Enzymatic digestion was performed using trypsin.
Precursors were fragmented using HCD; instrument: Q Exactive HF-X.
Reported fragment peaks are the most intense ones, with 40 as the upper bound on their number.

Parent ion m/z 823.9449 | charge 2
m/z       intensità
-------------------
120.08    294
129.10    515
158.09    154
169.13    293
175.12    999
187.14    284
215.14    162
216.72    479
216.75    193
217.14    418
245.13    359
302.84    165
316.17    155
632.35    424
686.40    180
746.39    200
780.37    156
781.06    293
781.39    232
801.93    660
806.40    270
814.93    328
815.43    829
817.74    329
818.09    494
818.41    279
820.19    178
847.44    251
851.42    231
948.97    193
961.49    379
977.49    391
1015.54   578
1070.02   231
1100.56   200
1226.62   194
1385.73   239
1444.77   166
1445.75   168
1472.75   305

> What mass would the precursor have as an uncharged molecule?
First m/z − 1.00728, then × 2: 1645.875 Da.

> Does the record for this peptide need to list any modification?
No, none to report.

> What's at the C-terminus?
R = arginine.

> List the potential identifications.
{"LMATLRNTNPNFVR": 0.99}

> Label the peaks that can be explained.
120.08 is immonium F, 158.09 is y1-17, 175.12 is y1, 187.14 is TL-28 internal, 215.14 is TL internal, 217.14 is a2, 245.13 is b2, 316.17 is b3, 632.35 is y5, 686.40 is b6, 746.39 is y6, 814.93 is precursor-18^2, 815.43 is precursor-17^2, 847.44 is y7, 961.49 is y8, 1015.54 is b9, 1100.56 is y9-17, 1226.62 is b11, 1385.73 is y12-17, 1444.77 is a13, 1472.75 is b13